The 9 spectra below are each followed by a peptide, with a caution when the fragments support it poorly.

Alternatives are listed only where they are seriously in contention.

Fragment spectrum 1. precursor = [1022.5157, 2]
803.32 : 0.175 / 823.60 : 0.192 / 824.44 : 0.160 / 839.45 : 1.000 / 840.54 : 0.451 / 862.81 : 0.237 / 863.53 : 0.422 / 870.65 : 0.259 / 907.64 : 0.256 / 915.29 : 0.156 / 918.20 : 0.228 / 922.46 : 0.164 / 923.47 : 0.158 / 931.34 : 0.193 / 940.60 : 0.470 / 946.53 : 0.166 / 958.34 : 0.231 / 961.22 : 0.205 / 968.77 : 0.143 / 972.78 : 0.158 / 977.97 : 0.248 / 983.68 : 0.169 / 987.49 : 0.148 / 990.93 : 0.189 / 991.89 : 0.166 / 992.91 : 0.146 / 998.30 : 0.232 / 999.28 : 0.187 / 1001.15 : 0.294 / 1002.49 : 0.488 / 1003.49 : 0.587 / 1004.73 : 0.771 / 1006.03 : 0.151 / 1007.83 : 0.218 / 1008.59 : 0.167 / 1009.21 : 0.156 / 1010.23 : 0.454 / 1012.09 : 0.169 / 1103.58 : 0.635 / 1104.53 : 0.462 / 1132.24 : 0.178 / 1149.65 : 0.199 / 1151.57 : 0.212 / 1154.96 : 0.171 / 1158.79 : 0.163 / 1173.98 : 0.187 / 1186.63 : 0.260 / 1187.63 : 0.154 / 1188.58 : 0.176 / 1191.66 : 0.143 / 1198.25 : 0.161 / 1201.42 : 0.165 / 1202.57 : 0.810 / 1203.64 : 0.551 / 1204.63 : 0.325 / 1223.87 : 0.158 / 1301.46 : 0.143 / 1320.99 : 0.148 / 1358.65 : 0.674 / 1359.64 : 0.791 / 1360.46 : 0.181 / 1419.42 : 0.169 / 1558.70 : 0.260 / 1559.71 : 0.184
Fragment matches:
y7	839.45
y8 +Y	1002.49
y9 +T	1103.58
y10 +V	1202.57
y12 +GV	1358.65
y14 +TV	1558.70
b10	940.60
b12-H2O	1186.63
b10-H2O or y17++	922.46
y7 13C	840.54
y9 13C	1104.53
y10 13C	1203.64
y14 13C	1559.71
Rank 1: EAGNLTVGVVTYPFSFEGR at M+1, probable
Explained intensity: 36% | Bonds covered: 6 of 18 | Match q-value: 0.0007

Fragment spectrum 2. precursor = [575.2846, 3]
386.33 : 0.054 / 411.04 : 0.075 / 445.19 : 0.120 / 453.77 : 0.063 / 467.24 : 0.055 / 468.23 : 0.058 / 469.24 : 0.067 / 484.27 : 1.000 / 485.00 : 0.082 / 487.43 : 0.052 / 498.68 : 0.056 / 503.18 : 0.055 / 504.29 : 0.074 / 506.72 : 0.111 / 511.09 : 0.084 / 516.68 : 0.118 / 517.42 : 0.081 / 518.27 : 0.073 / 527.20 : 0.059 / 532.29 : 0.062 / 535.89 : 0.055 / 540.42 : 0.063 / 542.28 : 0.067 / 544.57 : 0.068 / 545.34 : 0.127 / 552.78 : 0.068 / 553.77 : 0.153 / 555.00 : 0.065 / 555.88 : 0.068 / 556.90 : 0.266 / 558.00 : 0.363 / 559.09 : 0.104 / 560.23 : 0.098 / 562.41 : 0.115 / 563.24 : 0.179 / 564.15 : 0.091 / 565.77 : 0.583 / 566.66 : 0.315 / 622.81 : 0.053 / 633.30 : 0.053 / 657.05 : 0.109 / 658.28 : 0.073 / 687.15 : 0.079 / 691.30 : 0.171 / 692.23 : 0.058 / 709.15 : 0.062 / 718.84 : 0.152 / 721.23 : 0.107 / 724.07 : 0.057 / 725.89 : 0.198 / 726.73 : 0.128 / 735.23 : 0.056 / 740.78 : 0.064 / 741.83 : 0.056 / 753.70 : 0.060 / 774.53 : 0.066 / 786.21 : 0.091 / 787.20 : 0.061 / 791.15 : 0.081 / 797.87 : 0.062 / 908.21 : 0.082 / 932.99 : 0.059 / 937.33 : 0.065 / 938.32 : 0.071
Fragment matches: none made
Rank 1: none found

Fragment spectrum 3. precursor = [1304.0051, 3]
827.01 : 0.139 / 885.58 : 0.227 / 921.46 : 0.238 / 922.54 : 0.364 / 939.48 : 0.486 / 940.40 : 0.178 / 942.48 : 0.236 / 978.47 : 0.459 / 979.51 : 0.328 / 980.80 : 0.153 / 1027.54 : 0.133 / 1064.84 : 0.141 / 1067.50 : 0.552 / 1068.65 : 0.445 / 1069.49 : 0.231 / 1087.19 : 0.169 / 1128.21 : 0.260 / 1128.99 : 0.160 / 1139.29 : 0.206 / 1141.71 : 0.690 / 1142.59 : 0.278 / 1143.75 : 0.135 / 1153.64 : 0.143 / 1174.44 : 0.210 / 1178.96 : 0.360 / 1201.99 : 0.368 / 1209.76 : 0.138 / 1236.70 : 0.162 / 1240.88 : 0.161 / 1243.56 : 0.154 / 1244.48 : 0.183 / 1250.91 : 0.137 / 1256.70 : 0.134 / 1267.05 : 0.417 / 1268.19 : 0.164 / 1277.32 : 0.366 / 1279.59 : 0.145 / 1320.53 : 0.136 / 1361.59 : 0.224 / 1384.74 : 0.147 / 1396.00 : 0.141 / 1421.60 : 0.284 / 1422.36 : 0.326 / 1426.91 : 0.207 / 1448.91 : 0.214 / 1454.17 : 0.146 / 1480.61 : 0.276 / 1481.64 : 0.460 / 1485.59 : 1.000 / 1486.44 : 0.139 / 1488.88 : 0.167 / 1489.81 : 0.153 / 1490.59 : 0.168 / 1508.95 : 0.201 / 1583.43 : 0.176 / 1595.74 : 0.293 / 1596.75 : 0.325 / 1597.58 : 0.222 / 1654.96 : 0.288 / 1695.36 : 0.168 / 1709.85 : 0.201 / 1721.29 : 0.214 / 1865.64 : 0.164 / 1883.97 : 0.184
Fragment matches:
y9	921.46
y10 +G	978.47
y11 +Y	1141.71
y14 +PLE	1480.61
y15 +D	1595.74
y26++	1421.60
b9	939.48
b10 +Q	1067.50
b15	1654.96
y23-H2O++	1256.70
b9-NH3	922.54
y27++ or b27-H2O++	1485.59
b9 13C	940.40
y10 13C	979.51
b10 13C	1068.65
y11 13C	1142.59
y15 13C	1596.75
Rank 1: LAGLNPFLIQPLTEFPMTSELDPLEYGPSTSTITSK at M+2, likely

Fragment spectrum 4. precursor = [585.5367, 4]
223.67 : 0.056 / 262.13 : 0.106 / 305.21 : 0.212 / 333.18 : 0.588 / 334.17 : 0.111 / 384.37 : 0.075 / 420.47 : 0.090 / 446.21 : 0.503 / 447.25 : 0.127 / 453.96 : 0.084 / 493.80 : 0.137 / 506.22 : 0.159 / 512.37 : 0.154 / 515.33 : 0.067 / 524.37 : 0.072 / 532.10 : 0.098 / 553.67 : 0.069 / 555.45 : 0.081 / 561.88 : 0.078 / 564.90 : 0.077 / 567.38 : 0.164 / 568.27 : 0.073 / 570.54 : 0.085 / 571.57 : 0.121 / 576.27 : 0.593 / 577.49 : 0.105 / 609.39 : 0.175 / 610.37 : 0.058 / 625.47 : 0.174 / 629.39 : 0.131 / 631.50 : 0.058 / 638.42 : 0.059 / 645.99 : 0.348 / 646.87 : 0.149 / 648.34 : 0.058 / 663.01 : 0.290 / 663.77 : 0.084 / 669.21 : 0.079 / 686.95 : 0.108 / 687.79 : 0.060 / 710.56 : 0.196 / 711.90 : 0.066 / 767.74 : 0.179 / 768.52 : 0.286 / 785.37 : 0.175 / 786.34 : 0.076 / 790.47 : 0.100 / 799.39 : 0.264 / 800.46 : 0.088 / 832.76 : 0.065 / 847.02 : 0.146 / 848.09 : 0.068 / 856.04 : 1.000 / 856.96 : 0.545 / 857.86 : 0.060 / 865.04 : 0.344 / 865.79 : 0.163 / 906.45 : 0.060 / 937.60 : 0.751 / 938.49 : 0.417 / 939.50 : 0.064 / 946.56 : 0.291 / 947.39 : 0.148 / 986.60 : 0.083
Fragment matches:
y2 +SR	262.13
y3 +A	333.18
y4 +I	446.21
y4++	223.67
y5 +Y	609.39
y5++	305.21
y8 +PSI	906.45
y8++	453.96
y9++ +R	532.10
y11++ +EV	645.99
y12++ +E	710.56
y13++ +D	767.74
y13+++	512.37
b9++	524.37
b11++ +EV	638.42
b15++	865.04
b16++ +Y	946.56
b7-H2O	785.37
b11-H2O++	629.39
b14-H2O++	799.39
b15-H2O++	856.04
b16-H2O++	937.60
y4 13C	447.25
y5 13C	610.37
Rank 1: EGKEETEDEEVRPSIYIASR at M+2, confident
Explained intensity: 52% | Bonds covered: 9 of 19 | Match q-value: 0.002 | Taxon: Ceratopteris richardii

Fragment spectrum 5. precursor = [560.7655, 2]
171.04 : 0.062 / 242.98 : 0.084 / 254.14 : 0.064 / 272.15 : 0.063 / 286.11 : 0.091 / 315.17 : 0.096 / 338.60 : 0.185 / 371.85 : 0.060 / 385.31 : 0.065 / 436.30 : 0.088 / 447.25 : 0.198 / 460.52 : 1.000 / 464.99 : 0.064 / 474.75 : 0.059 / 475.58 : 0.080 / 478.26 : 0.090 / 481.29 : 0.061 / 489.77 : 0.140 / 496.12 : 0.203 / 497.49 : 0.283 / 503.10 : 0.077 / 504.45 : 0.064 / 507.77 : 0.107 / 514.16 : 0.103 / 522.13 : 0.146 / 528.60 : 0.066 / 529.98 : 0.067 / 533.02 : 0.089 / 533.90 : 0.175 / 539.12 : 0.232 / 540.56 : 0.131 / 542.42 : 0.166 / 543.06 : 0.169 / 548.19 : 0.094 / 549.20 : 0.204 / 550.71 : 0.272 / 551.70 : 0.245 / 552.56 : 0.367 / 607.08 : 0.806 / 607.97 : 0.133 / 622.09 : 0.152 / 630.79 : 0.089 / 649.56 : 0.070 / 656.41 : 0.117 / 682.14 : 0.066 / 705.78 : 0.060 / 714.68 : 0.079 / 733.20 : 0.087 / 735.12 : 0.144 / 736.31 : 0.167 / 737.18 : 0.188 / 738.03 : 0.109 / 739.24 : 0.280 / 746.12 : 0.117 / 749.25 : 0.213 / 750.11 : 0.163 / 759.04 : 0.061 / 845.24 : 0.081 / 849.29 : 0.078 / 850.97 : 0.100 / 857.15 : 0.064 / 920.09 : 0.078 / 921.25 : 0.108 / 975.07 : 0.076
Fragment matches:
y3 +NM[Oxidation]R	436.30
y5 +GE	622.09
y7 +NI	849.29
y8++ +V	474.75
b4	385.31
y4-NH3	548.19
b3-NH3	254.14
b5-NH3	481.29
a3	242.98
Rank 1: GNVNIGENM[Oxidation]R at M+1, likely

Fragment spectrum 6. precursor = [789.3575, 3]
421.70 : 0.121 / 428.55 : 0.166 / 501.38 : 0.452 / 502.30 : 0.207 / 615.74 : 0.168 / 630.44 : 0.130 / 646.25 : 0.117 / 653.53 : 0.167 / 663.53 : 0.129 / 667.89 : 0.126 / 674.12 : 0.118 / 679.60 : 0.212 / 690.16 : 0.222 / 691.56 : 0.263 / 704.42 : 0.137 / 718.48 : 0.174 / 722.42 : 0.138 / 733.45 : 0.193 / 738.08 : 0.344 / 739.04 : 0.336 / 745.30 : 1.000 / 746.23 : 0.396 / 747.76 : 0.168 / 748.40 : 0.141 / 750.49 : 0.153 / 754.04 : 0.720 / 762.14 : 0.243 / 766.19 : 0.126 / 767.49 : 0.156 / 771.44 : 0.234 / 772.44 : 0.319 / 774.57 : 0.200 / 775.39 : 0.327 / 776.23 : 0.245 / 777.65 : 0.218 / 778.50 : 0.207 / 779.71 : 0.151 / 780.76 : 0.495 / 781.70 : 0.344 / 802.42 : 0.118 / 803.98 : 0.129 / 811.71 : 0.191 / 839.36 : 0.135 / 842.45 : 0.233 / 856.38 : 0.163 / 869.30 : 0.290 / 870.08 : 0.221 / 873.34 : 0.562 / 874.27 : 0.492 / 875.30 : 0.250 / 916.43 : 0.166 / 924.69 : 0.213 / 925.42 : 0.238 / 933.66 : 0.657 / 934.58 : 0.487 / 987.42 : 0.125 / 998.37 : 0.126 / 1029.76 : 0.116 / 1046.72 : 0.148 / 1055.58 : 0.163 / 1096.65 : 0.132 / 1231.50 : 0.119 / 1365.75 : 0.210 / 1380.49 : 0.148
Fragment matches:
y4	501.38
y5 +E	630.44
y6 +D	745.30
y7 +Q	873.34
y11++	674.12
y14++ +QSN	839.36
b6	690.16
b12	1380.49
b13++ +I	747.76
b14++ +Q	811.71
b15++ +D	869.30
b16++ +E	933.66
b19++ +PQT	1096.65
y7-NH3	856.38
b11-H2O	1231.50
b14-H2O++	802.42
y4 13C	502.30
y6 13C	746.23
Rank 1: KEN[Deamidated]GFLQSNDDMIQDEPQTR, possible / KENGFLQSN[Deamidated]DDMIQDEPQTR, unlikely / KENGFLQSNDDMIQ[Deamidated]DEPQTR, unlikely
The peaks do not settle the modification site.
Taxon: Ceratopteris richardii

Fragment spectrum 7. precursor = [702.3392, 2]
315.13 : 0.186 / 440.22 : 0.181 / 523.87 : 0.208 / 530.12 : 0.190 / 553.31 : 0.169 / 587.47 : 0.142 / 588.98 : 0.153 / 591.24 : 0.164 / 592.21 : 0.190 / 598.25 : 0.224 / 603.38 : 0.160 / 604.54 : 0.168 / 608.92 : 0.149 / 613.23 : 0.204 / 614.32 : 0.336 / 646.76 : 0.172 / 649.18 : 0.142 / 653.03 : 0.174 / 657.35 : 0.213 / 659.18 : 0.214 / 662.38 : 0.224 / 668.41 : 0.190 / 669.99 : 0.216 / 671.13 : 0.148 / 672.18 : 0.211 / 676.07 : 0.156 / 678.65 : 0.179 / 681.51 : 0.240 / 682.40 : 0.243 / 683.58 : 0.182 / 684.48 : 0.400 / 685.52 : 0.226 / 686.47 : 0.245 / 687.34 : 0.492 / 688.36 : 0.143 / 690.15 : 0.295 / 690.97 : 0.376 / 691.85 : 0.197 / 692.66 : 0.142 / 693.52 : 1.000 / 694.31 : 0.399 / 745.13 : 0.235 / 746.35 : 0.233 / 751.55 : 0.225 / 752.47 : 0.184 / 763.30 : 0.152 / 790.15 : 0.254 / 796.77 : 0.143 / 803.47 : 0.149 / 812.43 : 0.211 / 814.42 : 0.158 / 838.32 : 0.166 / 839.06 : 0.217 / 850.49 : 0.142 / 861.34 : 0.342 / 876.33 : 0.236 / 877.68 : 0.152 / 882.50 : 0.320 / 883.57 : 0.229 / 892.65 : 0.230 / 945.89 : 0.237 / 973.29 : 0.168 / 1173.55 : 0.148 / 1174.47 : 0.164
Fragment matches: none made
Rank 1: unknown

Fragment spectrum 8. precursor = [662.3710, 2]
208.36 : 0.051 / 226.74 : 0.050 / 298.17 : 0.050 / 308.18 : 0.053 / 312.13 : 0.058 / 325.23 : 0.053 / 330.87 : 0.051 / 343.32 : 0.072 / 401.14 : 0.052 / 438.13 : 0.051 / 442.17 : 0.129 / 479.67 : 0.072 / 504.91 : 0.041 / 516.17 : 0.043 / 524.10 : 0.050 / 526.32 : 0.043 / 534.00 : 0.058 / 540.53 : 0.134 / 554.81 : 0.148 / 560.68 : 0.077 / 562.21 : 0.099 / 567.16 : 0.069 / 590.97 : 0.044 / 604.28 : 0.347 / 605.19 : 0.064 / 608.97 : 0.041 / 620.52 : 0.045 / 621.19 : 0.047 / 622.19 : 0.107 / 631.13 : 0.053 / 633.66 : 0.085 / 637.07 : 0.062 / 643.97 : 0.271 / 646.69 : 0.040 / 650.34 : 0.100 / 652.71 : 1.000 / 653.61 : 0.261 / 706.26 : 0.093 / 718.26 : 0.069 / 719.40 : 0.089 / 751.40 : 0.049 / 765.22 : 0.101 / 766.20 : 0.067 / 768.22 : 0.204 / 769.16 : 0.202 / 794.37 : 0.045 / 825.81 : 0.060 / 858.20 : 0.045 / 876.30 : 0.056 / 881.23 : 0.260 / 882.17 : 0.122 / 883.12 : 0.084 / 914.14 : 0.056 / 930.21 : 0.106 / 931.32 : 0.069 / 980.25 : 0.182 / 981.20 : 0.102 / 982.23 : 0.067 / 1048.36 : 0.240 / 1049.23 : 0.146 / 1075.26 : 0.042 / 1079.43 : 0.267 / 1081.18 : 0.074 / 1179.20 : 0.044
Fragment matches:
y7	768.22
y8 +I	881.23
y9 +V	980.25
y10 +V	1079.43
y11++ +K	604.28
b4	442.17
b6 +IY	718.26
b8 +GT	876.30
b10 +GD	1048.36
parent-H2O++	652.71
y8 13C	882.17
y9 13C	981.20
b10 13C	1049.23
Rank 1: DKVVIYGTGDKK at M+1, confident
Explained intensity: 45% | Bonds covered: 8 of 11 | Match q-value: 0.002

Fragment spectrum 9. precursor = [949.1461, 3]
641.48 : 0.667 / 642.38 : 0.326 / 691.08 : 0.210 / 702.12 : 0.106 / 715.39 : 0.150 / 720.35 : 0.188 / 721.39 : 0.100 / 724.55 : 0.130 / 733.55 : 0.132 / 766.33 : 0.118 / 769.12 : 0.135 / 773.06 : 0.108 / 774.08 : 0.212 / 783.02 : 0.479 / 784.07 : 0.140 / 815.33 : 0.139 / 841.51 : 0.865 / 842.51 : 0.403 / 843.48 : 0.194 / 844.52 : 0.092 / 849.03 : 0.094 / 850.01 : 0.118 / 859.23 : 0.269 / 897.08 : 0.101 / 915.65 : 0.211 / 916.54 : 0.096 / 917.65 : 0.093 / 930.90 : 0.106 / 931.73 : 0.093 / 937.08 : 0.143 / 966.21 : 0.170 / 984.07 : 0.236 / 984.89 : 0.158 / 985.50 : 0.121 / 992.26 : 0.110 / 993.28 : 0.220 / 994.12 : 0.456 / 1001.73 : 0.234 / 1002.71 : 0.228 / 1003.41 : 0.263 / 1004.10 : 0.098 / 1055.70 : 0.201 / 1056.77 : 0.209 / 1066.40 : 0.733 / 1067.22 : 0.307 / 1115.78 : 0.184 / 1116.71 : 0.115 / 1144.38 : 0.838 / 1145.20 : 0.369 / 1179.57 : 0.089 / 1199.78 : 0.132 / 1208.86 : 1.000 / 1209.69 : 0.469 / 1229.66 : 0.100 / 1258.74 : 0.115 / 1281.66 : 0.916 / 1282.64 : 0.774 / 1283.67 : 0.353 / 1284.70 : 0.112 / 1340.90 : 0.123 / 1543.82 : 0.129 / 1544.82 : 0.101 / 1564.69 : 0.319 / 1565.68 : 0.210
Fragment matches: none made
Rank 1: no confident match

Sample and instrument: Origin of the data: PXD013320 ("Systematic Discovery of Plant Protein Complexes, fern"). The sample was prepared from Ceratopteris richardii. Native protein complexes of fern (Ceratopteris richardii) frond extract were separated by size exclusion chromatography to profile co-fractionating proteins. Runs are consecutive fractions of a single separation, with no treatment comparison. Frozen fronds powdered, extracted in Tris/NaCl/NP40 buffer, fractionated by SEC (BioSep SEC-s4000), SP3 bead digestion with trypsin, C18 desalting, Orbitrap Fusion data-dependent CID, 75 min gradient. Digested with trypsin. Instrument | Orbitrap Fusion. Fragments were measured at unit resolution, so match them within 0.5 m/z.